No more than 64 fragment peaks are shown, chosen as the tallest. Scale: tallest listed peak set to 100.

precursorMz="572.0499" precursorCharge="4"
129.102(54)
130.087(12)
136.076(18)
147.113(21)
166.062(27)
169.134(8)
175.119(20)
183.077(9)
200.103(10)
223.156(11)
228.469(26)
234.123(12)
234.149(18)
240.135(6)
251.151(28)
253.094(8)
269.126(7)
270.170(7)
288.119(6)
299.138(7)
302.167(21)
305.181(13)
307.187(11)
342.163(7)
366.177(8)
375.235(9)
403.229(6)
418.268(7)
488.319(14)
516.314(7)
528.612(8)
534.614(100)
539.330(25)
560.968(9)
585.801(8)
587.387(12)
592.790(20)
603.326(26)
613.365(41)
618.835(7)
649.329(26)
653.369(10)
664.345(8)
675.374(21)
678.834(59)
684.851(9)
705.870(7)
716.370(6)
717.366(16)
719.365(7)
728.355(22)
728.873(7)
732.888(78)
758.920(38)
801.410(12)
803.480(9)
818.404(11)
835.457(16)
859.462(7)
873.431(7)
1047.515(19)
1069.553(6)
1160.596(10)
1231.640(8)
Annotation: 175.119 [y1 +R] | 603.326 [y5] | 302.167 [y5^2+] | 717.366 [y6 +N] | 873.431 [b8] | 1069.553 [b10 +PV] | 585.801 [b11^2+ +T] | 678.834 [b13^2+ +AD] | 539.330 [y5-64] | 270.170 [y5-64^2+] | 653.369 [y6-64] | 240.135 [b2-18] | 719.365 [b14-18^2+] | 1047.515 [b20-17^2+]
Likeliest peptide: KEAGTKEEPVTADVINPM(ox)ALR (fairly confident)
Modifications: oxidation on M18
Chemical formula: C97H165N27O34S
Theoretical neutral mass: 2284.1733 Da
Explained intensity: 22%
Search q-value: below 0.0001
Taxon: Homo sapiens
Precursor neutral mass: 2284.170 Da

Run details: Sample from Homo sapiens. The sample: strain: HEK-293T; material: nuclear extract; extract: mNeonGreen-Trap immunoprecipitation. The digest was prepared with trypsin. Peptides were fragmented with HCD and the spectra were recorded on Orbitrap Exploris 480.